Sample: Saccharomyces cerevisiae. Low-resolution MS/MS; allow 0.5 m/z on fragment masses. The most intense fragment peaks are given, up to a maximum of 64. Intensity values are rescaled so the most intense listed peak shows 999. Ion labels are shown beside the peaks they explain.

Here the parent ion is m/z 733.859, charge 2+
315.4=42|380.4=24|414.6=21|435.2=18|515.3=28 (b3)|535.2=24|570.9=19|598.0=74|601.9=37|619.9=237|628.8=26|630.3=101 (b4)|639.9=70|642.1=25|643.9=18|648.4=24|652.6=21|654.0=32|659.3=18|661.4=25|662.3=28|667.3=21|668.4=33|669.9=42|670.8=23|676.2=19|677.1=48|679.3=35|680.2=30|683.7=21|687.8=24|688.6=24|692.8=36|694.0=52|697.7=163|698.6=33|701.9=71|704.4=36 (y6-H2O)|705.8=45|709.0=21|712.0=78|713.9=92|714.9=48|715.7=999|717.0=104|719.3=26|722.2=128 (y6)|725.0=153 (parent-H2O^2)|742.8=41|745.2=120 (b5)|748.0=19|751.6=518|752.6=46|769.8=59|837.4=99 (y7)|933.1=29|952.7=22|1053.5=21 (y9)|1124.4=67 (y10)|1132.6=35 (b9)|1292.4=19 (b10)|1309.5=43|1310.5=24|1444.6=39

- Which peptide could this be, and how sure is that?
  (tmt)-IATDDSTAQC(cam)R [0.99]

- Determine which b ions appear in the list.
  b3, b4, b5, b9 and b10.

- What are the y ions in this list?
  y6, y7, y9 and y10.

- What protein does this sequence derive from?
  Ornithine decarboxylase (SPE1, P08432), residues 202 to 212.